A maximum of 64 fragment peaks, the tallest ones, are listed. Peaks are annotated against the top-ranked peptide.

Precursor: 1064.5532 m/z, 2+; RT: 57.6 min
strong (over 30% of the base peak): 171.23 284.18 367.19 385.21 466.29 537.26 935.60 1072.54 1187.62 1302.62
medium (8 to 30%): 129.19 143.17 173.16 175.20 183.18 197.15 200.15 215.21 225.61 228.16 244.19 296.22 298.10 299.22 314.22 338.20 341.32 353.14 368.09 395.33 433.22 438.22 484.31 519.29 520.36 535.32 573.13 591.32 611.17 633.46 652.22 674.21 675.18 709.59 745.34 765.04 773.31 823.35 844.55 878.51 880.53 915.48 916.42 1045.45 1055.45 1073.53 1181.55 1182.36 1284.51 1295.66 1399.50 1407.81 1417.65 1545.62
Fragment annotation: 143.17 -> a2, 171.23 -> b2, 175.20 -> y1, 244.19 -> y2-H2O, 284.18 -> b3, 367.19 -> b4-H2O, 368.09 -> b4-H2O isotope, 385.21 -> b4, 466.29 -> b5-H2O, 484.31 -> b5, 519.29 -> y4-H2O, 537.26 -> y4, 652.22 -> y5, 709.59 -> y12++, 773.31 -> y13++, 878.51 -> y7, 935.60 -> y8, 1072.54 -> y9, 1073.53 -> y9 isotope, 1187.62 -> y10, 1302.62 -> y11, 1417.65 -> y12, 1545.62 -> y13
Best match: AVLTVVKDDDHGILDQFSR, probability 0.99
Elemental formula: C93H150N26O31; Calculated monoisotopic mass: 2127.0960 Da; Share of listed intensity explained: 59%; Backbone bonds with an ion: 14 of 18; Observed mass: 2127.092 Da; Order taken from the database: A1-V2, Q16-S18

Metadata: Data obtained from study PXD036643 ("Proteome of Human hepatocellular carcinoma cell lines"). Origin (species): Homo sapiens. The sample: run type: fraction series; strain: HCCLM3; material: cultured cells; health: hepatocellular carcinoma; medium: DMEM with 10% fetal bovine serum; extract: whole-cell lysate tryptic peptides, high-pH reversed-phase fractionated; fraction: 5. The protease used was trypsin. Fragment spectra were generated by HCD and measured on Q Exactive HF. Low-resolution MS/MS; allow 0.5 m/z on fragment masses.